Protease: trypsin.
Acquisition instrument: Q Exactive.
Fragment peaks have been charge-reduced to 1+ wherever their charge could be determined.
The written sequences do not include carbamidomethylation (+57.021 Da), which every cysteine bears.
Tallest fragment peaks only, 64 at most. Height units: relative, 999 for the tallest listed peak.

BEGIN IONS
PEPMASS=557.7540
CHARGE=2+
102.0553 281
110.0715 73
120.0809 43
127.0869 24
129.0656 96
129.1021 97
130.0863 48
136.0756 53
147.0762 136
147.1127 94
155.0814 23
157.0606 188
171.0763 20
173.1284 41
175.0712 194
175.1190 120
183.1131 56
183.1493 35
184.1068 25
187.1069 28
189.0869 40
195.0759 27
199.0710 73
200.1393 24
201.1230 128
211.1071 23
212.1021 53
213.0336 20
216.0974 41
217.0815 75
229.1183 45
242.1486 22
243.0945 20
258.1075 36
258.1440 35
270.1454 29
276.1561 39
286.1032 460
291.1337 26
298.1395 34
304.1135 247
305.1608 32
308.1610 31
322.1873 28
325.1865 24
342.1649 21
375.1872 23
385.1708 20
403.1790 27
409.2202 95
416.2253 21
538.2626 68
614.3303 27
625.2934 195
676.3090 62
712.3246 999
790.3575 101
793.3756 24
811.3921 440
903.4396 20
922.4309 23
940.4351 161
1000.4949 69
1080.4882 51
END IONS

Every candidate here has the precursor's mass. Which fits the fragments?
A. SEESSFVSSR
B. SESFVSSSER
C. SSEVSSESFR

Answer: C, SSEVSSESFR. Matched ions (b and y): 2 for A, 4 for B and 11 for C.

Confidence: 99%
Interpreted peaks: 712.3246 [y6], 286.1032 [b3-H2O], 811.3921 [y7], 102.0553 [immonium E], 304.1135 [b3], 625.2934 [y5], 175.0712 [b2], 157.0606 [b2-H2O], 940.4351 [y8], 147.0762 [a2], 201.1230 [int. EV-CO], 175.1190 [y1], 409.2202 [y3], 217.0815 [int. SE], 199.0710 [int. SE-H2O], 538.2626 [y4], 229.1183 [int. EV], 120.0809 [immonium F], 189.0869 [int. SE-CO], 305.1608 [y2-NH3], 187.1069 [int. VS], 322.1873 [y2], 403.1790 [b4], 793.3756 [y7-H2O], 211.1071 [int. EV-H2O], 375.1872 [a4], 922.4309 [y8-H2O], 385.1708 [b4-H2O]